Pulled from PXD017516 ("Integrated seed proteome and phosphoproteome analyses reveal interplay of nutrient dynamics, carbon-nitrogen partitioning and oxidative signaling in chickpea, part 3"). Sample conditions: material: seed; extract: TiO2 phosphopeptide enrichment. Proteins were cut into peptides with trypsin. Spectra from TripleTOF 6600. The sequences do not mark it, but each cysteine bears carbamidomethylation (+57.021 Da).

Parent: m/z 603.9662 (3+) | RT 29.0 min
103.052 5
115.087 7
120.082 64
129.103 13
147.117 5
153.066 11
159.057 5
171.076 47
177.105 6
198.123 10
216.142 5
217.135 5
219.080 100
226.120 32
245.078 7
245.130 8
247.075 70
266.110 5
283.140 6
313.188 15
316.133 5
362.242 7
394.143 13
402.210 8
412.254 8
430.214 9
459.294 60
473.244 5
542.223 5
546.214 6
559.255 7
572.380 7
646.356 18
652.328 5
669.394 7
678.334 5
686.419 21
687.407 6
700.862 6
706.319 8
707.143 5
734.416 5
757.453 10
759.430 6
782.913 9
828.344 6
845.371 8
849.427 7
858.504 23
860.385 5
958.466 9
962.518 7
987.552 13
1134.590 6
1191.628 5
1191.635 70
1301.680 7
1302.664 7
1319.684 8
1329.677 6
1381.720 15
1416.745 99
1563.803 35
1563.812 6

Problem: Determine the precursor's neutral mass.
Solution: Using (m/z − 1.00728) × 3, the mass is 1808.877 Da.

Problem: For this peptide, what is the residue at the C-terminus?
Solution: Lysine (K).

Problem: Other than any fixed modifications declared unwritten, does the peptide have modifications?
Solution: No, nothing to report.

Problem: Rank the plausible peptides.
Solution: DMFPQGFETANLPSKK (99%)

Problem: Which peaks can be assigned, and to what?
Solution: y3 = 362.242 | y4 = 459.294 | y5 = 572.380 | y6 = 686.419 | y7 = 757.453 | y8 = 858.504 | y9 = 987.552 | y11 = 1191.635 | y12 = 1319.684 | y13 = 1416.745 | y14 = 1563.812 | b2 = 247.075 | b3 = 394.143 | y1-H2O = 129.103 | y6-NH3 = 669.394 | y12-H2O = 1301.680 | y12-NH3 = 1302.664 | a2 = 219.080 | PQ-CO internal = 198.123 | FP-CO internal = 217.135 | PQ internal = 226.120 | FP internal = 245.130 | PQG internal = 283.140 | PSK internal = 313.188 | PQGFE internal = 559.255 | F immonium = 120.082

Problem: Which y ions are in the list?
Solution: y3, y4, y5, y6, y7, y8, y9, y11, y12, y13 and y14.